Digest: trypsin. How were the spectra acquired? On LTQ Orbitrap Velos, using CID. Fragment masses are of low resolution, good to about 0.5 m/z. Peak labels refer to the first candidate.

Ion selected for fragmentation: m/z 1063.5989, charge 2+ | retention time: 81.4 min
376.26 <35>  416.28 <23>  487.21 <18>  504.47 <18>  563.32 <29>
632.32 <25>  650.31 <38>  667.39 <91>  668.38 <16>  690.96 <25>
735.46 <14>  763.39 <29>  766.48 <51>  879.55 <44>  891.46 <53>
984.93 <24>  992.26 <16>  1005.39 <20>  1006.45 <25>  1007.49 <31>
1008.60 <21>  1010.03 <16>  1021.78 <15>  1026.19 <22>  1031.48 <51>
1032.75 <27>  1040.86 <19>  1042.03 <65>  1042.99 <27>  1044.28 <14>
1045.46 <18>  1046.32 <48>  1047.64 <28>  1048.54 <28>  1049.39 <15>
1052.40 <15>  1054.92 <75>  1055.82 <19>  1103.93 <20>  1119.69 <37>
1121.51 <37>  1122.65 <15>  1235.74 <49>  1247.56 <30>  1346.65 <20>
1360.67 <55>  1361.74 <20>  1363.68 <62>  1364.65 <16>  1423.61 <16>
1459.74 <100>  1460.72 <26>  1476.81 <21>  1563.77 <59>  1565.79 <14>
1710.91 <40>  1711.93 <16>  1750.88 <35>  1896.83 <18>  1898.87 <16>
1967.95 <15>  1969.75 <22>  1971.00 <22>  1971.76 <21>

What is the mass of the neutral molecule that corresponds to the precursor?
It is 2125.183 Da, since (m/z − 1.00728) × 2 gives that value.

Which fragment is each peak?
- y1 +K[TMT6plex], 376.26
- y3 +YQ, 667.39
- y4 +V, 766.48
- y5 +L, 879.55
- y6 +Q, 1007.49
- y7 +N, 1121.51
- y8 +N, 1235.74
- y9 +Q, 1363.68
- y10 +I, 1476.81
- y11 +S, 1563.77
- y12 +F, 1710.91
- b1 +[TMT6plex]-W, 416.28
- b2 +F, 563.32
- b3 +S, 650.31
- b4 +I, 763.39
- b5 +Q, 891.46
- b6 +N, 1005.39
- b7 +N, 1119.69
- b8 +Q, 1247.56
- b9 +L, 1360.67
- b10 +V, 1459.74
- b12 +YQ, 1750.88
- y2-NH3, 487.21
- y9-NH3, 1346.65
- b3-H2O, 632.32
- a4, 735.46
- y6++ or y2, 504.47
- p-H2O++, 1054.92
- y3 iso1, 668.38
- y6 iso1, 1008.60
- y7 iso1, 1122.65
- b9 iso1, 1361.74
- y9 iso1, 1364.65
- b10 iso1, 1460.72
- y12 iso1, 1711.93

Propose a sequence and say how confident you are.
[TMT6plex]-WFSIQNNQLVYQK[TMT6plex]
Chance of being right: 99%

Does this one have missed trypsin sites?
No missed cleavages.

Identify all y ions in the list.
y1, y3, y4, y5, y6, y7, y8, y9, y10, y11 and y12.

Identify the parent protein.
Arf-GAP with coiled-coil, ANK repeat and PH domain-containing protein 2 (Acap2, Q6ZQK5), residues 288 to 300.

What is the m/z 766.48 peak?
m/z 766.48 is identified as y4, representing the last 4 residues (VYQK), charge 1+.